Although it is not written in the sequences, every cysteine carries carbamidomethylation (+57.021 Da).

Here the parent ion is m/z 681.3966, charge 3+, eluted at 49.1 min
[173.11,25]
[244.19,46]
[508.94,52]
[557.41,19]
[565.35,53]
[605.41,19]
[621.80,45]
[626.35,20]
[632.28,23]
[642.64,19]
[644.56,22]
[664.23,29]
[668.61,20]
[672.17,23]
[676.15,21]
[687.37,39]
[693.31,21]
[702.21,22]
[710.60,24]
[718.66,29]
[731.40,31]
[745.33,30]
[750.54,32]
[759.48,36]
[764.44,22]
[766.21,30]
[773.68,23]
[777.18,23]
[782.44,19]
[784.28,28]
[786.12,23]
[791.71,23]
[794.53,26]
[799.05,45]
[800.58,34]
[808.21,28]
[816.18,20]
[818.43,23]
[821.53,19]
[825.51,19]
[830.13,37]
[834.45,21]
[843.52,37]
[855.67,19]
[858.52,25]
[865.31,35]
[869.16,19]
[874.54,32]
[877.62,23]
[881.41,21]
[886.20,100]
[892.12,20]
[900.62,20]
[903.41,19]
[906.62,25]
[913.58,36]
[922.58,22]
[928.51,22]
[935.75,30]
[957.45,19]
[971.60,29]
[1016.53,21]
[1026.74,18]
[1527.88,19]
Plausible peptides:
* TAVPRPHQELLITTGAIPK (0.99)
Modified residues: none | Molecular formula: C92H156N26O26 | Calculated mass: 2041.1684 Da | Matched intensity: 43% | Bond coverage: 10 of 18 | Organism: Pogona vitticeps | Precursor neutral mass: 2041.168 Da
Peak assignments:
[173.11,25] [b2]
[244.19,46] [y2]
[508.94,52] [b9++]
[557.41,19] [?]
[565.35,53] [b10++]
[605.41,19] [b6-NH3]
[621.80,45] [b11++]
[626.35,20] [?]
[632.28,23] [?]
[642.64,19] [y12++]
[644.56,22] [?]
[664.23,29] [?]
[668.61,20] [?]
[672.17,23] [?]
[676.15,21] [?]
[687.37,39] [y7]
[693.31,21] [?]
[702.21,22] [?]
[710.60,24] [?]
[718.66,29] [?]
[731.40,31] [?]
[745.33,30] [?]
[750.54,32] [y14-H2O++]
[759.48,36] [b7 or y14++]
[764.44,22] [?]
[766.21,30] [?]
[773.68,23] [?]
[777.18,23] [?]
[782.44,19] [y8-H2O]
[784.28,28] [?]
[786.12,23] [?]
[791.71,23] [?]
[794.53,26] [?]
[799.05,45] [b15-H2O++]
[800.58,34] [y8]
[808.21,28] [b15++]
[816.18,20] [?]
[818.43,23] [?]
[821.53,19] [?]
[825.51,19] [?]
[830.13,37] [?]
[834.45,21] [b16-H2O++]
[843.52,37] [b16++]
[855.67,19] [?]
[858.52,25] [?]
[865.31,35] [?]
[869.16,19] [?]
[874.54,32] [?]
[877.62,23] [?]
[881.41,21] [?]
[886.20,100] [y16++]
[892.12,20] [?]
[900.62,20] [?]
[903.41,19] [?]
[906.62,25] [?]
[913.58,36] [y9]
[922.58,22] [?]
[928.51,22] [?]
[935.75,30] [y17++]
[957.45,19] [?]
[971.60,29] [?]
[1016.53,21] [b9]
[1026.74,18] [y10]
[1527.88,19] [?]

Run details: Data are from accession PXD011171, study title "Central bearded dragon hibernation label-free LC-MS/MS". The sample was sourced from Pogona vitticeps. Digest: trypsin. Source instrument: Orbitrap Fusion Lumos. Fragment tolerance: 0.5 m/z.